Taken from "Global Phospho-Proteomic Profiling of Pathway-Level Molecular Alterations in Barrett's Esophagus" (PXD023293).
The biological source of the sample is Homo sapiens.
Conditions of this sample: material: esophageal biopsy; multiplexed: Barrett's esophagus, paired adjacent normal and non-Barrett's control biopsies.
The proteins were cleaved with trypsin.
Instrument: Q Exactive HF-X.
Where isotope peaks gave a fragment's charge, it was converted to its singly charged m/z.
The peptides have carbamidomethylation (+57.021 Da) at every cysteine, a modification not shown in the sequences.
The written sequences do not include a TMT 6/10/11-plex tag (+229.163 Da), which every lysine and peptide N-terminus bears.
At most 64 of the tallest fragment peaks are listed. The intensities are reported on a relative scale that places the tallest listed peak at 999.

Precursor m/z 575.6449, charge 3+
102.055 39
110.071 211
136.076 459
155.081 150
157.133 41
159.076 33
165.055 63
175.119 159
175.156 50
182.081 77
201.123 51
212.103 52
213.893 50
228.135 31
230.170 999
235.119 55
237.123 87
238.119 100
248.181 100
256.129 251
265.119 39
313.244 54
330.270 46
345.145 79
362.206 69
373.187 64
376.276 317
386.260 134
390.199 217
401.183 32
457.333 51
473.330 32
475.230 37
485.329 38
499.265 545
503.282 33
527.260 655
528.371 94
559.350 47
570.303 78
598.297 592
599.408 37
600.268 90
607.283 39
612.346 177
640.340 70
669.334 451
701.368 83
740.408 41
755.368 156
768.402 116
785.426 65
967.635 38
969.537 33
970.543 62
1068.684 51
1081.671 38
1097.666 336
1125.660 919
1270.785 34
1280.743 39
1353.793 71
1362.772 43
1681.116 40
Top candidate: CHAAVKPGTYY
Match probability: 99%
Mods: only the fixed ones
Calculated mass: 1723.9122 Da
Precursor error: +0.4 ppm
Matched intensity: 73%
Bonds covered: 8 of 10
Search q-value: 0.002
Source protein: Mucin-5AC (MUC5AC, P98088)
Protein's organism: Homo sapiens
Specificity: one end was not made by the enzyme
What each peak is: 110.071 imm H, 136.076 imm Y, 155.081 internal-PG, 159.076 internal-GT, 182.081 y1, 230.170 tag ion, 237.123 internal-TY-CO, 238.119 internal-PGT-H2O, 256.129 internal-PGT, 265.119 internal-TY, 345.145 y2, 362.206 a1, 390.199 b1, 457.333 internal-VK, 499.265 a2, 527.260 b2, 528.371 internal-AVK, 570.303 a3, 598.297 b3, 599.408 internal-AAVK, 600.268 y5, 669.334 b4, 740.408 a5, 768.402 b5, 1097.666 a6, 1125.660 b6, 1362.772 b9-H2O